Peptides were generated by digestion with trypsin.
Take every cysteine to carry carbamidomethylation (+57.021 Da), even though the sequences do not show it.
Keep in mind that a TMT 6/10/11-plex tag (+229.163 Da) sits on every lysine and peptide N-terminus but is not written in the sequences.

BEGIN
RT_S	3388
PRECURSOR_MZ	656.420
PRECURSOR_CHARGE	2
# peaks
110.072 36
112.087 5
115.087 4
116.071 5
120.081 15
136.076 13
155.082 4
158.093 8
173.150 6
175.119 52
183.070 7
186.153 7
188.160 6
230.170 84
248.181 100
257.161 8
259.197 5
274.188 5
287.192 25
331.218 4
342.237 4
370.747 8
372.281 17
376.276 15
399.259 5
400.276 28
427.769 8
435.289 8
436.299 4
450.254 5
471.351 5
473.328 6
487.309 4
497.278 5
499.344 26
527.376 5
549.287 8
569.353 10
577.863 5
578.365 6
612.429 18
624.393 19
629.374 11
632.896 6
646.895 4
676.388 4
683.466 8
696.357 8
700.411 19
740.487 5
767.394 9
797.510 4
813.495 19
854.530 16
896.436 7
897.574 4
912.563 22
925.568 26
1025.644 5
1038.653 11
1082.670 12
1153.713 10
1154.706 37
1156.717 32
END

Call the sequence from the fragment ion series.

The precursor appears at m/z 656.420 with charge 2+; its neutral mass is 1310.825 Da.

y-ion ladder, read starting at the C-terminus, from H2O plus a proton (19.018):
y1 175.119: +156.101 = R
y2 274.188: +99.069 = V
y? 629.374: +355.186 = an unread stretch
y? 700.411: +71.037 = A
y? 813.495: +113.084 = L/I
y? 912.563: +99.068 = V
y? 1025.644: +113.081 = L/I
From the final y ion to the full peptide (MH+): 286.19 = G with the terminal +229.16

b ladder, starting at 1.007 for a proton, read from the N-terminus:
b1 287.192: +286.185 = G with the terminal +229.16
b2 400.276: +113.084 = L/I
b3 499.344: +99.068 = V
b4 612.429: +113.085 = L/I
b5 683.466: +71.037 = A
b6 740.487: +57.021 = G
b7 797.510: +57.023 = G
b8 854.530: +57.020 = G
b9 925.568: +71.038 = A
b10 1038.653: +113.085 = L/I
Last b -> MH+ - H2O (whole peptide): 255.17 = a gap consistent with R + V

The matching sequence is GIVLAGGGALVR, which has a calculated mass of 1310.824 Da. Note that the steps do not separate L from I.

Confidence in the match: near certain
Ions assigned: 175.119: y1; 274.188: y2; 629.374: y7; 700.411: y8; 813.495: y9; 912.563: y10; 1025.644: y11; 287.192: b1; 400.276: b2; 499.344: b3; 612.429: b4; 683.466: b5; 740.487: b6; 797.510: b7; 854.530: b8; 925.568: b9; 1038.653: b10; 158.093: y1-NH3; 257.161: y2-NH3; 259.197: a1; 372.281: a2; 471.351: a3; 897.574: a9; 112.087: R-NH3 immonium; 230.170: cleaved tag